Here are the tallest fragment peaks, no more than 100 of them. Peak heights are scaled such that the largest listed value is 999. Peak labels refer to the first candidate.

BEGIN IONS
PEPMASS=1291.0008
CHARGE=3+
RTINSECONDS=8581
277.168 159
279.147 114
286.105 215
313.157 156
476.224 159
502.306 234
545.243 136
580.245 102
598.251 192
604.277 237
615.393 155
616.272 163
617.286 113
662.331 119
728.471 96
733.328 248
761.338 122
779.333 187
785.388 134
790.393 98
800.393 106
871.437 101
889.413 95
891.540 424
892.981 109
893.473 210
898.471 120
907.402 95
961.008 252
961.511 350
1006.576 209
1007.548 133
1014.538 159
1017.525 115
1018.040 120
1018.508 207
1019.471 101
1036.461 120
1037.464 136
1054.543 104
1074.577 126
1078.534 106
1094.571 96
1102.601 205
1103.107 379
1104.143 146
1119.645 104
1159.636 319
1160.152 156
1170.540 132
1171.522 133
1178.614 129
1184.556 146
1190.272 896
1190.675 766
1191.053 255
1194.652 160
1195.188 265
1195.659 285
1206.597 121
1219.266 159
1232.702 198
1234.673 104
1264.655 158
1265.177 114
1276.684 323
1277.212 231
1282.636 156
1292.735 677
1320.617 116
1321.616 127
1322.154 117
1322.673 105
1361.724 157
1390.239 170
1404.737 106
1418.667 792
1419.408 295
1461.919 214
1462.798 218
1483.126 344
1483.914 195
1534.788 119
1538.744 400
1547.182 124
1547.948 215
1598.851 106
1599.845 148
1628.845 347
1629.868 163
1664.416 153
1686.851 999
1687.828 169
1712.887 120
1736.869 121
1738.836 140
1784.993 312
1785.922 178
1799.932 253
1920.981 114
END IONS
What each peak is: 502.306 (y4), 615.393 (y5 +L), 728.471 (y6 +L), 891.540 (y7 +Y), 1006.576 (y8 +D), 1119.645 (y9 +I), 1232.702 (y10 +I), 1598.851 (y14), 1712.887 (y15 +N), 1920.981 (y17 +HA), 961.008 (y17^2), 1017.525 (y18^2 +I), 1102.601 (y20^2 +GL), 1194.652 (y22^2 +AL), 616.272 (b7), 779.333 (b8 +Y), 907.402 (b9 +Q), 286.105 (b3-18), 598.251 (b7-18), 961.511 (y17^2 M+1), 1103.107 (y20^2 M+1), 1599.845 (y14 M+1)
Putative IDs:
1. DTSPGSAYQEGGGLYALGLIHANHGGDIIDYLLNQLK (confidence 0.90)
Formula: C172H264N46O56; Theoretical neutral mass: 3869.9224 Da; Precursor error: +15.0 ppm; Intensity explained: 20%; Cleavages seen: 16 of 36; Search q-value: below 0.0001; Protein match: 26S proteasome non-ATPase regulatory subunit 1 (PSMD1, Q99460); Location: 430-466; Organism: Homo sapiens

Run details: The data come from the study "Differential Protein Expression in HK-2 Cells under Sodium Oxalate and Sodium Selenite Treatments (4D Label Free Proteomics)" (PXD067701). Source species: Homo sapiens. Sample details: strain: HK-2; material: cells. The digestion used trypsin. For these measurements the instrument was Q Exactive and fragmentation was done by HCD.